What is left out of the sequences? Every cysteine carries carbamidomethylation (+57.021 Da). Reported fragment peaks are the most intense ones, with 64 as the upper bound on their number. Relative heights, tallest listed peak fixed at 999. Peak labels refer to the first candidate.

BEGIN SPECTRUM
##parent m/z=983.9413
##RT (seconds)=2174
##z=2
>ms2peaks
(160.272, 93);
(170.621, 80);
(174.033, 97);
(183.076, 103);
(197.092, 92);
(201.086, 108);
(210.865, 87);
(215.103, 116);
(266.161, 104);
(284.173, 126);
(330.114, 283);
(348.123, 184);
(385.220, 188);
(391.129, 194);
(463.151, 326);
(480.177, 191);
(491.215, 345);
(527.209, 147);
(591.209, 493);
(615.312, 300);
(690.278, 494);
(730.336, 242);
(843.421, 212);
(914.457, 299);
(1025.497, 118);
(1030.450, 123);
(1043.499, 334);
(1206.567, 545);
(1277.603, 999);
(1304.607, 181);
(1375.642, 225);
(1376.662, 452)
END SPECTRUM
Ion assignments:
y2 +HK 284.173
y3 +T 385.220
y5 +TE 615.312
y6 +D 730.336
y7 +L 843.421
y8 +A 914.457
y9 +E 1043.499
y10 +Y 1206.567
y11 +A 1277.603
y12 +V 1376.662
b2 +[+26.0157]-SS 201.086
b3 +M[+15.9949] 348.123
b4 +D 463.151
b5 +Q 591.209
b6 +V 690.278
y2-H2O 266.161
y9-H2O 1025.497
b2-H2O 183.076
b3-H2O 330.114
b5-CH4SO 527.209
int M[+15.9949]DQ 391.129
Candidates: {"[+26.0157]-SSM[+15.9949]DQVAYEALDTETHK": "90%"}
Modifications: an acetaldehyde adduct on the N-terminus and oxidation on M3
Precursor mass error: +2.8 ppm
Intensity explained: 79%
Bonds covered: 13 of 16
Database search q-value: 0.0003
Organism: Flavobacterium johnsoniae
Measured neutral mass: 1965.868 Da
Order not fixed by the main ion series: S1-S2, T13-E14, H16-K17

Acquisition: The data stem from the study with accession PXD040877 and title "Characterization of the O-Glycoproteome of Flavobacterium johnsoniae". The biological material was derived from Flavobacterium johnsoniae UW101. Recorded for this sample: strain: UW101; extract: SDS-PAGE gel bands, trypsin digest. Digestion: trypsin. The spectra were recorded on Orbitrap Fusion Lumos.